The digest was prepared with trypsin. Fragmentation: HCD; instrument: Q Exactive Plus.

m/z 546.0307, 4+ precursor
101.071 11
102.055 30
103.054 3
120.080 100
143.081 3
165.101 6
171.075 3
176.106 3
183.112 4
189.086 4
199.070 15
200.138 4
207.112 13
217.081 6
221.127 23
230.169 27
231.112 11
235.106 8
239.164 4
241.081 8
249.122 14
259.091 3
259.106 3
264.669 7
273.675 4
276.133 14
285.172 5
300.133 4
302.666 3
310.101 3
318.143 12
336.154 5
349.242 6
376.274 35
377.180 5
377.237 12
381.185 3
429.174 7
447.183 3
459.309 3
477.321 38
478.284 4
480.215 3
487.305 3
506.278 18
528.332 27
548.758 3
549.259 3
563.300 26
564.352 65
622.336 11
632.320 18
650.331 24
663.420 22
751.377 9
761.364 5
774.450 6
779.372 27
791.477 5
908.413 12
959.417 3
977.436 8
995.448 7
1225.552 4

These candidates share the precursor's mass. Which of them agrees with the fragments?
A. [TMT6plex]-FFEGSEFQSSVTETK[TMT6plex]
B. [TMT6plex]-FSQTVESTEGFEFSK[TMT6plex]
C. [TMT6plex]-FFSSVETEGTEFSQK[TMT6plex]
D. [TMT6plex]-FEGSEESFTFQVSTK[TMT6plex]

D, sequence [TMT6plex]-FEGSEESFTFQVSTK[TMT6plex].

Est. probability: 0.99
Peaks accounted for: 376.274: y1, 477.321: y2, 239.164: y2²⁺, 564.352: y3, 663.420: y4, 791.477: y5, 377.237: b1, 506.278: b2, 563.300: b3, 650.331: b4, 779.372: b5, 908.413: b6, 995.448: b7, 459.309: y2-H2O, 273.675: y3-H2O²⁺, 774.450: y5-NH3, 632.320: b4-H2O, 761.364: b5-H2O, 977.436: b7-H2O, 1225.552: b9-H2O, 349.242: a1, 478.284: a2, 622.336: a4, 751.377: a5, 171.075: int ST-H2O, 189.086: int ST, 199.070: int SE-H2O, 207.112: int SF-CO, 217.081: int SE, 221.127: int FT-CO, 231.112: int FT-H2O, 235.106: int SF, 241.081: int EE-H2O, 249.122: int FT, 259.091: int EE, 276.133: int FQ, 318.143: int SFT-H2O, 336.154: int SFT, 377.180: int TFQ, 101.071: imm(Q), 102.055: imm(E), 120.080: imm(F), 230.169: cleaved tag